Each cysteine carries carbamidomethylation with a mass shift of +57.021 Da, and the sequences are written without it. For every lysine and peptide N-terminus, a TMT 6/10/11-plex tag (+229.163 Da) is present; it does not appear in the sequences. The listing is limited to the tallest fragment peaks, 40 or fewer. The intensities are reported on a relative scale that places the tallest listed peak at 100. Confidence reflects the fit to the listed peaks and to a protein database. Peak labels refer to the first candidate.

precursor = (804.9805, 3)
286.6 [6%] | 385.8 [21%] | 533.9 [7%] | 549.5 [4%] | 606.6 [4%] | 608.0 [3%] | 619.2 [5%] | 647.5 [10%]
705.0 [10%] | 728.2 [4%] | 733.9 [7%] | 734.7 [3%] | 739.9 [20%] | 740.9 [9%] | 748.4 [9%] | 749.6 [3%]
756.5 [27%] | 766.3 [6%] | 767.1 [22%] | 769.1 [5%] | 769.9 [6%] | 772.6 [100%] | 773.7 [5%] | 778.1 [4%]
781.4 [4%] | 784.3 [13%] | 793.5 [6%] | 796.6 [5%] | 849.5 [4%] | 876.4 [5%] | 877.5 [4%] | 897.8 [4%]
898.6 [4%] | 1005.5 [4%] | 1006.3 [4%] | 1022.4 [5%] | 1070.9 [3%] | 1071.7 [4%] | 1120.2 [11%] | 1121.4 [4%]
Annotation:
| m/z | ion |
|---|---|
| 286.6 | b3++ |
| 385.8 | b5-H3PO4++ |
| 533.9 | b7-H3PO4++ |
| 619.2 | y5 |
| 647.5 | b8++ |
| 705.0 | b9++ |
| 748.4 | y6 |
| 769.1 | b10++ |
| 772.6 | p-H3PO4+++ |
| 784.3 | b11-H3PO4++ |
| 876.4 | y7 |
| 897.8 | b12++ |
| 1070.9 | b16-H3PO4++ |
| 1120.2 | y9 or b16++ |
Possible peptides:
* RADS(ph)ES(ph)EEDEQESEEVR (99%)
Formula: C85[13C]4H144N25[15N]O48P2 | Calculated monoisotopic mass: 2411.9206 Da | Precursor mass error: -0.4 ppm | Explained intensity: 55% | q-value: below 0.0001 | Residues the ladder does not order: R1-D3, S4-E8, S13-R17

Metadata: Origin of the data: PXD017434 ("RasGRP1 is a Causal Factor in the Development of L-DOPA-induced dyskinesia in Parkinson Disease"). The sample material stems from Mus musculus. Proteins were digested with trypsin. Peptides were fragmented with CID and the spectra were recorded on Orbitrap Fusion. Fragment tolerance: 0.5 m/z.